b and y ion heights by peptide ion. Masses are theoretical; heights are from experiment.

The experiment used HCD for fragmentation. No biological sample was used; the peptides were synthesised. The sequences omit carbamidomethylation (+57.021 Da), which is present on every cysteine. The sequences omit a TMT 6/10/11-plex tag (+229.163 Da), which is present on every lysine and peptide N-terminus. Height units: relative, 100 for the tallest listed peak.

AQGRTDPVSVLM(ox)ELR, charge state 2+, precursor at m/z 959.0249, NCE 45
> 858.463 -> I=100 <b6>
> 175.119 -> I=74 <y1>
> 301.207 -> I=57 <b1>
> 288.203 -> I=56 <y2>
> 429.266 -> I=19 <b2>
> 571.312 -> I=19 <b9++>
> 620.846 -> I=12 <b10++>
> 486.287 -> I=10 <b3>
> 417.246 -> I=9 <y3>
> 642.388 -> I=9 <b4>
> 677.388 -> I=8 <b11++>
> 743.436 -> I=8 <b5>
> 527.796 -> I=6 <b8++>
> 1141.616 -> I=6 <b9>
> 1240.685 -> I=3 <b10>

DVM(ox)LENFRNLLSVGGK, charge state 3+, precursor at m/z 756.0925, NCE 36
> 676.419 -> I=100 <y5>
> 490.319 -> I=93 <y3>
> 345.197 -> I=73 <b1>
> 717.425 -> I=58 <y11++>
> 789.503 -> I=44 <y6>
> 589.387 -> I=39 <y4>
> 444.266 -> I=34 <b2>
> 838.488 -> I=31 <y13++>
> 1016.630 -> I=30 <y8>
> 376.276 -> I=22 <y1>
> 781.946 -> I=20 <y12++>
> 902.587 -> I=20 <y7>
> 833.428 -> I=19 <b5>
> 433.297 -> I=18 <y2>
> 947.471 -> I=15 <b6>
> 591.301 -> I=13 <b3>
> 660.404 -> I=13 <y10++>
> 961.540 -> I=13 <y15++>
> 625.824 -> I=10 <b8++>
> 704.385 -> I=10 <b4>
> 586.869 -> I=9 <y9++>
> 839.445 -> I=9 <b12++>
> 739.387 -> I=7 <b10++>
> 795.929 -> I=7 <b11++>
> 912.006 -> I=7 <y14++>
> 682.845 -> I=6 <b9++>
> 888.979 -> I=6 <b13++>
> 1094.539 -> I=6 <b7>
> 295.197 -> I=2 <y4++>

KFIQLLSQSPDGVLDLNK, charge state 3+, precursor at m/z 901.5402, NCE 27
> 752.469 -> I=100 <b9++>
> 600.345 -> I=74 <y9++>
> 708.953 -> I=31 <b8++>
> 1199.683 -> I=28 <y9>
> 601.407 -> I=26 <b6++>
> 643.861 -> I=21 <y10++>
> 858.508 -> I=21 <b11++>
> 544.865 -> I=16 <b5++>
> 987.604 -> I=16 <y7>
> 644.923 -> I=15 <b7++>
> 831.514 -> I=12 <y5>
> 603.403 -> I=9 <y3>
> 718.430 -> I=9 <y4>
> 936.553 -> I=9 <b13++>
> 376.276 -> I=7 <y1>
> 1102.631 -> I=7 <y8>
> 1286.715 -> I=7 <y10>
> 1503.930 -> I=7 <b9>
> 488.323 -> I=6 <b4++>
> 490.319 -> I=6 <y2>
> 887.019 -> I=6 <b12++>
> 993.095 -> I=6 <b14++>
> 1050.609 -> I=4 <b15++>
> 1201.807 -> I=4 <b6>
> 930.582 -> I=3 <y6>
> 1088.723 -> I=3 <b5>
> 1416.898 -> I=3 <b8>
> 1501.806 -> I=3 <y12>
> 424.294 -> I=1 <b3++>
> 707.891 -> I=1 <y11++>
> 751.407 -> I=1 <y12++>
> 807.949 -> I=1 <y13++>
> 847.581 -> I=1 <b3>

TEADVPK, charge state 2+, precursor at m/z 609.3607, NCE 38
> 646.325 -> I=100 <b4>
> 473.328 -> I=90 <y2>
> 572.397 -> I=42 <y3>
> 745.393 -> I=42 <b5>
> 376.276 -> I=22 <y1>
> 460.260 -> I=18 <b2>
> 331.218 -> I=15 <b1>
> 687.424 -> I=11 <y4>
> 758.461 -> I=11 <y5>
> 531.298 -> I=8 <b3>
> 887.504 -> I=7 <y6>

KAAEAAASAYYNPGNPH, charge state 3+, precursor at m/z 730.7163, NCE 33
> 156.077 -> I=100 <y1>
> 253.130 -> I=85 <y2>
> 696.898 -> I=76 <b10++>
> 835.451 -> I=72 <b12++>
> 615.366 -> I=63 <b9++>
> 778.430 -> I=35 <b11++>
> 579.848 -> I=34 <b8++>
> 521.247 -> I=24 <y5>
> 500.813 -> I=19 <b6++>
> 536.332 -> I=17 <b7++>
> 465.295 -> I=10 <b5++>
> 969.510 -> I=10 <b15++>
> 912.488 -> I=9 <b14++>
> 429.776 -> I=6 <b4++>
> 1229.725 -> I=5 <b9>
> 1392.789 -> I=5 <b10>
> 367.172 -> I=4 <y3>
> 1000.619 -> I=4 <b6>
> 1071.656 -> I=4 <b7>
> 424.194 -> I=3 <y4>
> 635.290 -> I=3 <y6>
> 1158.688 -> I=3 <b8>
> 1669.895 -> I=3 <b12>
> 318.148 -> I=2 <y6++>
> 1555.852 -> I=2 <b11>

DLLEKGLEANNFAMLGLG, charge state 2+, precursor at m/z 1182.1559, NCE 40
> 828.472 -> I=100 <b11++>
> 345.197 -> I=54 <b1>
> 771.451 -> I=42 <b10++>
> 902.006 -> I=40 <b12++>
> 937.525 -> I=32 <b13++>
> 458.281 -> I=26 <b2>
> 714.429 -> I=20 <b9++>
> 700.408 -> I=19 <b4>
> 571.365 -> I=18 <b3>
> 189.123 -> I=6 <y2>
> 1003.045 -> I=5 <b14++>
> 1057.666 -> I=5 <b5>
> 1114.687 -> I=5 <b6>
> 1356.814 -> I=5 <b8>
> 1227.771 -> I=4 <b7>
> 246.145 -> I=3 <y3>
> 359.229 -> I=2 <y4>
> 1427.851 -> I=2 <b9>
> 1541.894 -> I=2 <b10>
> 1655.937 -> I=2 <b11>
> 1059.587 -> I=1 <b15++>

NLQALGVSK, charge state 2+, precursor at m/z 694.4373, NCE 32
> 619.398 -> I=100 <y4>
> 585.356 -> I=81 <b3>
> 344.213 -> I=79 <b1>
> 656.393 -> I=78 <b4>
> 463.308 -> I=72 <y2>
> 803.519 -> I=64 <y6>
> 457.297 -> I=63 <b2>
> 732.482 -> I=58 <y5>
> 769.477 -> I=55 <b5>
> 931.577 -> I=42 <y7>
> 925.567 -> I=35 <b7>
> 826.498 -> I=33 <b6>
> 376.276 -> I=31 <y1>
> 1044.661 -> I=27 <y8>
> 562.376 -> I=20 <y3>
> 1012.599 -> I=12 <b8>

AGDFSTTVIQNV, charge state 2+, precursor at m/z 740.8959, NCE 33
> 1008.520 -> I=100 <b8>
> 909.452 -> I=60 <b7>
> 1121.604 -> I=45 <b9>
> 232.129 -> I=22 <y2>
> 473.256 -> I=22 <b3>
> 707.356 -> I=18 <b5>
> 1249.663 -> I=18 <b10>
> 808.404 -> I=16 <b6>
> 620.324 -> I=13 <b4>
> 360.188 -> I=10 <y3>
> 118.086 -> I=5 <y1>

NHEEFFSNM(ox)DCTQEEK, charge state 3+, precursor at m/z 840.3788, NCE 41
> 370.182 -> I=100 <b4++>
> 739.357 -> I=78 <b4>
> 376.276 -> I=61 <y1>
> 481.272 -> I=57 <b2>
> 505.318 -> I=54 <y2>
> 610.315 -> I=49 <b3>
> 443.716 -> I=44 <b5++>
> 305.661 -> I=43 <b3++>
> 634.361 -> I=43 <y3>
> 886.426 -> I=42 <b5>
> 344.213 -> I=39 <b1>
> 762.419 -> I=22 <y4>
> 863.467 -> I=19 <y5>
> 241.140 -> I=14 <b2++>
> 1033.494 -> I=14 <b6>
> 1023.498 -> I=8 <y6>
> 1138.525 -> I=7 <y7>
> 517.251 -> I=6 <b6++>
> 1120.526 -> I=6 <b7>
> 1234.569 -> I=4 <b8>
> 560.767 -> I=3 <b7++>
> 617.788 -> I=2 <b8++>

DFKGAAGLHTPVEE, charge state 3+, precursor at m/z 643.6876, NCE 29
> 678.395 -> I=100 <b9++>
> 609.866 -> I=98 <b8++>
> 473.224 -> I=82 <y4>
> 728.919 -> I=66 <b10++>
> 553.324 -> I=36 <b7++>
> 277.103 -> I=16 <y2>
> 574.272 -> I=16 <y5>
> 345.197 -> I=7 <b1>
> 524.813 -> I=6 <b6++>
> 376.171 -> I=5 <y3>
> 489.295 -> I=5 <b5++>
> 1218.725 -> I=5 <b8>
> 148.060 -> I=4 <y1>
> 826.980 -> I=3 <b12++>
> 425.265 -> I=2 <b3++>
> 711.331 -> I=2 <y6>
> 1105.641 -> I=2 <b7>
> 453.776 -> I=1 <b4++>
> 492.266 -> I=1 <b2>
> 792.933 -> I=1 <y13++>

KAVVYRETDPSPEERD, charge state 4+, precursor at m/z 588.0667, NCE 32
> 507.633 -> I=100 <b9+++>
> 829.369 -> I=22 <y7>
> 644.359 -> I=6 <b13+++>
> 419.188 -> I=5 <y3>
> 568.994 -> I=4 <b11+++>
> 645.284 -> I=3 <y5>
> 290.146 -> I=2 <y2>
> 428.805 -> I=2 <b4++>
> 687.374 -> I=2 <b14+++>
> 294.218 -> I=1 <b1++>
> 323.146 -> I=1 <y5++>
> 379.270 -> I=1 <b3++>
> 392.594 -> I=1 <b6+++>
> 760.945 -> I=1 <b9++>

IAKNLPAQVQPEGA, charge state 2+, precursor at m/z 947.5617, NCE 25
> 761.479 -> I=100 <b10++>
> 373.172 -> I=38 <y4>
> 874.527 -> I=19 <b12++>
> 697.450 -> I=18 <b9++>
> 1521.952 -> I=16 <b10>
> 998.676 -> I=11 <b5>
> 647.916 -> I=9 <b8++>
> 1393.893 -> I=8 <b9>
> 501.230 -> I=7 <y5>
> 896.447 -> I=7 <y9>
> 903.038 -> I=6 <b13++>
> 1294.825 -> I=4 <b8>
> 885.592 -> I=3 <b4>
> 343.254 -> I=2 <b1>
> 1166.766 -> I=2 <b7>
> 276.119 -> I=1 <y3>
> 414.291 -> I=1 <b2>
> 583.887 -> I=1 <b7++>
> 771.549 -> I=1 <b3>
> 810.006 -> I=1 <b11++>

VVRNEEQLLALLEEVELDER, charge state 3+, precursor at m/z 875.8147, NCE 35
> 691.404 -> I=100 <b10++>
> 655.885 -> I=61 <b9++>
> 304.162 -> I=55 <y2>
> 599.343 -> I=52 <b8++>
> 747.946 -> I=38 <b11++>
> 1018.469 -> I=38 <y8>
> 542.801 -> I=36 <b7++>
> 1131.553 -> I=34 <y9>
> 1315.674 -> I=26 <y11>
> 889.426 -> I=19 <y7>
> 1244.637 -> I=19 <y10>
> 869.009 -> I=16 <b13++>
> 175.119 -> I=15 <y1>
> 760.384 -> I=14 <y6>
> 933.530 -> I=14 <b14++>
> 804.488 -> I=11 <b12++>
> 478.772 -> I=10 <b6++>
> 1084.595 -> I=10 <b7>
> 1197.679 -> I=10 <b8>
> 1381.800 -> I=10 <b10>
> 532.273 -> I=8 <y4>
> 1428.758 -> I=8 <y12>
> 661.315 -> I=7 <y5>
> 1310.763 -> I=7 <b9>
> 414.250 -> I=6 <b5++>
> 1047.586 -> I=5 <b16++>
> 1161.641 -> I=5 <b18++>
> 1494.884 -> I=5 <b11>
> 329.239 -> I=3 <b1>
> 419.188 -> I=3 <y3>
> 956.536 -> I=3 <b6>
> 983.065 -> I=3 <b15++>
> 292.708 -> I=2 <b3++>
> 1149.103 -> I=2 <y19++>
> 1226.163 -> I=2 <b19++>
> 349.729 -> I=1 <b4++>
> 428.307 -> I=1 <b2>
> 658.341 -> I=1 <y11++>
> 827.494 -> I=1 <b5>
> 1541.842 -> I=1 <y13>
> 1669.901 -> I=1 <y14>

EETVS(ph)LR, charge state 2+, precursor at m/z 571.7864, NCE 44
> 175.119 -> I=100 <y1>
> 589.303 -> I=31 <b3>
> 488.255 -> I=28 <b2>
> 359.213 -> I=17 <b1>
> 288.203 -> I=15 <y2>
> 688.371 -> I=8 <b4>